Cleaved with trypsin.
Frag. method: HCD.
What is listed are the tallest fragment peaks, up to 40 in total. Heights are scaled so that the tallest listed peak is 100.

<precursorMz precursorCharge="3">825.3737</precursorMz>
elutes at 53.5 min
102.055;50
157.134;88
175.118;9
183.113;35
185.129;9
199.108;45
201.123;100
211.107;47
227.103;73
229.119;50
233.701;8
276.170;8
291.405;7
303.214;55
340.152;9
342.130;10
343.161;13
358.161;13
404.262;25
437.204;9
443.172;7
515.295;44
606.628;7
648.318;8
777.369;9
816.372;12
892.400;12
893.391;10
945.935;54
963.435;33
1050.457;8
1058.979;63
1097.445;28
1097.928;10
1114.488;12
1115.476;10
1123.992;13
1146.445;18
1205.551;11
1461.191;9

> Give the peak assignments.
a1	102.055
internal PT	199.108
a2	201.123
b2-H2O	211.107
internal EP	227.103
b2	229.119
y2	303.214
b3-H2O	340.152
b3	358.161
y3	404.262
b4-H2O	437.204
y6	777.369
y7	892.400
b8-H2O	893.391
y16++	945.935
y8	963.435
y18-NH3++	1050.457
y18++	1058.979
y19-H2O++	1114.488
y10	1205.551

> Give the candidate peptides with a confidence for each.
EVEPEPTEDKDLEADEEDTRK
Reliability: almost certain
Competing matches: none in contention